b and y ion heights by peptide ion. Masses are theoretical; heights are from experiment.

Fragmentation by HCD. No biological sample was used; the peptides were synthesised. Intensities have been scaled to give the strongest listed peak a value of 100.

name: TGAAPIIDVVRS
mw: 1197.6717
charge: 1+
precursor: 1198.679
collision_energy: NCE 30
Peak m/z  Height  Annotation
262.1510  6  y(2)
301.1506  6  b(4)
361.2194  5  y(3)
398.2034  6  b(5)
460.2878  100  y(4)
511.2875  10  b(6)
575.3148  4  y(5)
624.3715  9  b(7)
739.3985  12  b(8)
838.4669  12  b(9)
898.5356  12  y(8)
937.5353  5  b(10)
1093.6365  36  b(11)

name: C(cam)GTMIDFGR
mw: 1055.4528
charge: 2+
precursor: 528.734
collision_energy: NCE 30
Peak m/z  Height  Annotation
175.1190  20  y(1)
218.0594  45  b(2)
232.1404  15  y(2)
319.1071  77  b(3)
369.6838  2  y(6) 2+
379.2088  78  y(3)
450.1476  9  b(4)
494.2358  95  y(4)
563.2316  3  b(5)
607.3198  100  y(5)
738.3604  81  y(6)
839.4080  66  y(7)
896.4294  34  y(8)

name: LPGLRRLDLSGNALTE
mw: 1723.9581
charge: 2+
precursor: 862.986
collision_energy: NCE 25
Peak m/z  Height  Annotation
148.0604  17  y(1)
211.1441  20  b(2)
249.1081  16  y(2)
461.2851  45  b(8) 2+
589.8538  23  b(11) 2+
646.8753  22  b(12) 2+
691.3257  12  y(7)
738.9359  49  b(14) 2+
757.9179  58  y(14) 2+
789.4597  79  b(15) 2+
804.4098  74  y(8)
806.4443  11  y(15) 2+
921.5629  100  b(8)

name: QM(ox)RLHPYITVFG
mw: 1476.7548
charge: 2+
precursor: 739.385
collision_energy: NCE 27
Peak m/z  Height  Annotation
223.1077  25  y(2)
322.1761  3  y(3)
390.2027  2  b(6) 2+
423.2238  6  y(4)
471.7343  39  b(7) 2+
528.2764  65  b(8) 2+
536.3079  2  y(5)
545.2864  3  b(4)
578.8002  100  b(9) 2+
628.3344  82  b(10) 2+
675.3553  3  y(11) 2+
682.3453  74  b(5)
699.3712  3  y(6)
701.8687  39  b(11) 2+
796.4240  23  y(7)
942.4614  7  b(7)
1055.5455  15  b(8)
1156.5931  6  b(9)
1255.6616  7  b(10)

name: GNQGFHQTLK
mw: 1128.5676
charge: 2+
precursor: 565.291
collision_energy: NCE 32
Peak m/z  Height  Annotation
147.1128  52  y(1)
172.0717  35  b(2)
260.1969  20  y(2)
300.1302  11  b(3)
313.6847  5  y(5) 2+
357.1517  5  b(4)
361.2445  23  y(3)
387.2189  6  y(6) 2+
415.7296  4  y(7) 2+
479.7589  15  y(8) 2+
489.3031  28  y(4)
536.7803  15  y(9) 2+
626.3621  50  y(5)
641.2791  19  b(6)
769.3376  11  b(7)
773.4304  15  y(6)
830.4519  100  y(7)
870.3853  15  b(8)
958.5105  18  y(8)
983.4694  15  b(9)

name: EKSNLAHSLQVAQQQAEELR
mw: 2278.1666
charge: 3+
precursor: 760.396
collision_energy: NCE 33
Peak m/z  Height  Annotation
175.1190  25  y(1)
258.1448  5  b(2)
288.2030  47  y(2)
322.1741  4  b(6) 2+
345.1768  5  b(3)
417.2456  23  y(3)
434.2196  5  b(8) 2+
459.2198  3  b(4)
490.7616  12  b(9) 2+
536.7727  9  y(9) 2+
546.2882  56  y(4)
554.7909  43  b(10) 2+
572.3038  5  b(5)
586.3069  3  y(10) 2+
604.3251  31  b(11) 2+
617.3253  86  y(5)
639.8437  12  b(12) 2+
703.8730  10  b(13) 2+
745.3839  76  y(6)
767.9023  5  b(14) 2+
780.3999  20  b(7)
818.9237  10  y(14) 2+
854.4423  5  y(15) 2+
867.4319  9  b(8)
867.4501  9  b(16) 2+
873.4424  90  y(7)
980.5160  14  b(9)
1001.5010  82  y(8)
1011.5218  19  y(18) 2+
1072.5382  100  y(9)
1108.5746  19  b(10)
1171.6066  36  y(10)
1207.6429  16  b(11)
1278.6801  15  b(12)
1299.6652  15  y(11)
1499.7812  4  y(13)